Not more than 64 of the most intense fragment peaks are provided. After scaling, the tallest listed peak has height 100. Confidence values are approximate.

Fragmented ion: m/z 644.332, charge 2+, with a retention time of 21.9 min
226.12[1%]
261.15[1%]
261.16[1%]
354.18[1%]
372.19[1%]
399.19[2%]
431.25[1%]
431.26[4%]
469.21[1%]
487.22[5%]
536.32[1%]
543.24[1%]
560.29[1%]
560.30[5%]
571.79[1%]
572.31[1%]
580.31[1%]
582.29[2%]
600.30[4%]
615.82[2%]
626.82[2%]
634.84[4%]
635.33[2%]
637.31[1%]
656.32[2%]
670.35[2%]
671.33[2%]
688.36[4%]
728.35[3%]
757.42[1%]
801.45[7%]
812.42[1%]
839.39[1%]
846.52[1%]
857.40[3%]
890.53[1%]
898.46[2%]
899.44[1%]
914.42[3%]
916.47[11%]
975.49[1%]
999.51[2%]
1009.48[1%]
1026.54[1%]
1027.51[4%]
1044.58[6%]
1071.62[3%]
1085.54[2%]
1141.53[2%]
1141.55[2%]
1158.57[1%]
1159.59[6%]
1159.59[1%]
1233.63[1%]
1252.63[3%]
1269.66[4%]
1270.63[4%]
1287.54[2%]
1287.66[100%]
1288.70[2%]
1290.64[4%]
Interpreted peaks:
261.15 → y2 +NK
431.26 → y4 +GI
560.30 → y5 +E
688.36 → y6 +Q
801.45 → y7 +L
916.47 → y8 +D
1044.58 → y9 +K
1159.59 → y10 +D
615.82 → y11++ +A
372.19 → b4
487.22 → b5 +D
600.30 → b6 +L
728.35 → b7 +Q
857.40 → b8 +E
914.42 → b9 +G
1027.51 → b10 +I
1141.55 → b11 +N
670.35 → y6-H2O
671.33 → y6-NH3
898.46 → y8-H2O
899.44 → y8-NH3
571.79 → y10-NH3++
354.18 → b4-H2O
469.21 → b5-H2O
582.29 → b6-H2O
839.39 → b8-H2O
572.31 → a6
999.51 → a10
635.33 → precursor-H2O++
1287.66 → precursor
Assignment: GADKDLQEGINK (prob. 99%)
Mods: none; Share of listed intensity explained: 75%; Bond coverage: 11 of 11; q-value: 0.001; Observed mass: 1286.649 Da; Cleavage: one end was not made by the enzyme; Residues the ladder does not order: none

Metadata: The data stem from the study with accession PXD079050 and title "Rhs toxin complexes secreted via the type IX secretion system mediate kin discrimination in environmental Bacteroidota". Sample species: Chryseobacterium nematophagum. The sample: material: culture supernatant (secreted proteins); time: overnight culture; extract: TCA precipitation. The peptides come from proteins digested with trypsin. Instrument | timsTOF HT.